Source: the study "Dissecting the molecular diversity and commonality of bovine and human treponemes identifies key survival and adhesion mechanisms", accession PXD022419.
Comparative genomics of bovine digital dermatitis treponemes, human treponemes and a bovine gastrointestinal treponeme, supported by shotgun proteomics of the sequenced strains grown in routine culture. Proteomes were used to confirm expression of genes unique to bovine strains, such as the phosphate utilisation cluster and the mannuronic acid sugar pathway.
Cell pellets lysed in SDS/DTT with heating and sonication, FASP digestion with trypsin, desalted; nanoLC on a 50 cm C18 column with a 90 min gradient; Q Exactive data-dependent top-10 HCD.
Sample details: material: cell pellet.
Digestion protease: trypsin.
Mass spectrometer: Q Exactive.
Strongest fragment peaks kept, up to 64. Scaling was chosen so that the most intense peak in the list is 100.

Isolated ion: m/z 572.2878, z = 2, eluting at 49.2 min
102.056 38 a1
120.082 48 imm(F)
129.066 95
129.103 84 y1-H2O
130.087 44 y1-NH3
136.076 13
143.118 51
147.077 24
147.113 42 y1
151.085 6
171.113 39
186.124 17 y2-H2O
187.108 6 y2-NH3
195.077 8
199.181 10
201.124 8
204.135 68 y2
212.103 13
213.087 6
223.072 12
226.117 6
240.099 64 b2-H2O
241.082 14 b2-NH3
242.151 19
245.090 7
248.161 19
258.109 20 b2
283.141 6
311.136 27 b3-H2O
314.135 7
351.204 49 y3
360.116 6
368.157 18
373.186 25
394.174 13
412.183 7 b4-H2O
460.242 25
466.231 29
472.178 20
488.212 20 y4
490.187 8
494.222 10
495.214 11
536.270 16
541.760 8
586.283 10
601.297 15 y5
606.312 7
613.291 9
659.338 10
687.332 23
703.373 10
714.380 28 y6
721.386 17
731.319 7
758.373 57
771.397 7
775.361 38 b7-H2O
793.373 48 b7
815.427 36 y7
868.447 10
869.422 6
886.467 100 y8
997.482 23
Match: EQATLIDFGK, carrying a sodium ion in place of a proton (+21.982 Da) at an undetermined site - fairly high
From protein: Flagellar filament outer layer protein (flaA, P21983); Observed mass: 1142.561 Da